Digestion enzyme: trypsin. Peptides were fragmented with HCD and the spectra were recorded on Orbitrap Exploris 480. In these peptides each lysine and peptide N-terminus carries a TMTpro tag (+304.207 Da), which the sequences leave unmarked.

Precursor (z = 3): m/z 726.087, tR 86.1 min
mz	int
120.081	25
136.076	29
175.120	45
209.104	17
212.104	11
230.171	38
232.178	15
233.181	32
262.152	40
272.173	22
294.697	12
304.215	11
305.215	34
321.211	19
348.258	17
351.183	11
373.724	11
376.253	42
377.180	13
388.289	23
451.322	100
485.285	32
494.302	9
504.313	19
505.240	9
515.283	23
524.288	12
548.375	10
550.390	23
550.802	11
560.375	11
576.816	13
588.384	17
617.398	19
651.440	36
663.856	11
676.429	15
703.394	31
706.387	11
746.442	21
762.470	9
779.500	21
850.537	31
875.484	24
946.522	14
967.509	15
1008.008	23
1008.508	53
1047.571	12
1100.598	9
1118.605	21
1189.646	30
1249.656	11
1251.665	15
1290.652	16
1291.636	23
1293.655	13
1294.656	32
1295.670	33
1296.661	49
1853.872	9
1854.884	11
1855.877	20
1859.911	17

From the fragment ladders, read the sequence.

Neutral precursor mass: 2175.239 Da, from m/z 726.087 at charge 3+.

Here is the y series, read from the C-terminus and starting from water plus a proton (19.018):
y1 451.322: +432.304 = K(+304.21)
y2 550.390: +99.068 = V
y3 651.440: +101.050 = T
y4 779.500: +128.060 = Q
y5 850.537: +71.037 = A
From: last y ion; to: whole peptide (MH+); difference: 1325.71 = unidentified residues

From a start of one proton (1.007), the b ions read from the N-terminal end:
b1 376.253: +375.246 = A with the terminal +304.21
b2 504.313: +128.060 = Q
b3 617.398: +113.085 = L/I
b4 746.442: +129.044 = E
b5 875.484: +129.042 = E
b6 946.522: +71.038 = A
b7 1047.571: +101.049 = T
b8 1118.605: +71.034 = A
b9 1189.646: +71.041 = A

Between the cleavages of b 1189.646 and y 850.537, by the precursor mass: 137.07 = H

Answer: the peptide is AQLEEATAAHAQTVK, with calculated mass 2175.214 Da. Caveat: nothing in these steps tells L from I.

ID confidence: strong
Matched peaks:
m/z 451.322: y1
m/z 550.390: y2
m/z 651.440: y3
m/z 779.500: y4
m/z 850.537: y5
m/z 494.302: y6++
m/z 376.253: b1
m/z 504.313: b2
m/z 617.398: b3
m/z 746.442: b4
m/z 875.484: b5
m/z 946.522: b6
m/z 1047.571: b7
m/z 1118.605: b8
m/z 1189.646: b9
m/z 663.856: b10++
m/z 762.470: y4-NH3
m/z 1100.598: b8-H2O
m/z 348.258: a1
m/z 305.215: whole tag